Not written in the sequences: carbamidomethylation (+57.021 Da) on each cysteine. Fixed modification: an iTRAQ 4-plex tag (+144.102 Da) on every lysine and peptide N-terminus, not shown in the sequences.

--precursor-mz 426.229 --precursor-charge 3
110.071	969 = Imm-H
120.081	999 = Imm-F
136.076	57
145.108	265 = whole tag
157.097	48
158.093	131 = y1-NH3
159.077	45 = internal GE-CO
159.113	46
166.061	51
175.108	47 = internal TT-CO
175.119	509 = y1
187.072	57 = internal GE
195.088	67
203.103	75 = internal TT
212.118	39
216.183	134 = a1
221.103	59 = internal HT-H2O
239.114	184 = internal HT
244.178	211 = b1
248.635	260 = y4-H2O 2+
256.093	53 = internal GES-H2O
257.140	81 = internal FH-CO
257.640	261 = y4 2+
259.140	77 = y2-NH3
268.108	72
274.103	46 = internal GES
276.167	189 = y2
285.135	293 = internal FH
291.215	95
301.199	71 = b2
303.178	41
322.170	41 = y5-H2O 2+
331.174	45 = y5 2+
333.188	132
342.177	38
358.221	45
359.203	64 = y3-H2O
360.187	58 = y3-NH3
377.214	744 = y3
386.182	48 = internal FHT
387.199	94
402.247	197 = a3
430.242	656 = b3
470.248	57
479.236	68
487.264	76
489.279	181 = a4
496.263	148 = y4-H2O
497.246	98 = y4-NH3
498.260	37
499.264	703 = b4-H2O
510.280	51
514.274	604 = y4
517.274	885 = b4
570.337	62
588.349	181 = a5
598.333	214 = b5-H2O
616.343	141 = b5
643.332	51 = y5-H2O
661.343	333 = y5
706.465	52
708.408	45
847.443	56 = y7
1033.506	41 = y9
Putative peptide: VGESVFHTTR 99%
Modified residues: only the fixed ones
Molecular formula: C53[13C]3H89N16[15N]O17
Calculated monoisotopic mass: 1275.6693 Da
Backbone bonds with an ion: 9 of 9
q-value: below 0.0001
Species: Mus musculus
Residues whose order the peaks leave open: none

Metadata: The sample analysed here came from Mus musculus. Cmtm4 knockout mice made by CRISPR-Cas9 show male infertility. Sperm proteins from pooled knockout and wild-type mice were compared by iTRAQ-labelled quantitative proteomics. Digestion of the proteins employed trypsin. The instrument was Q Exactive.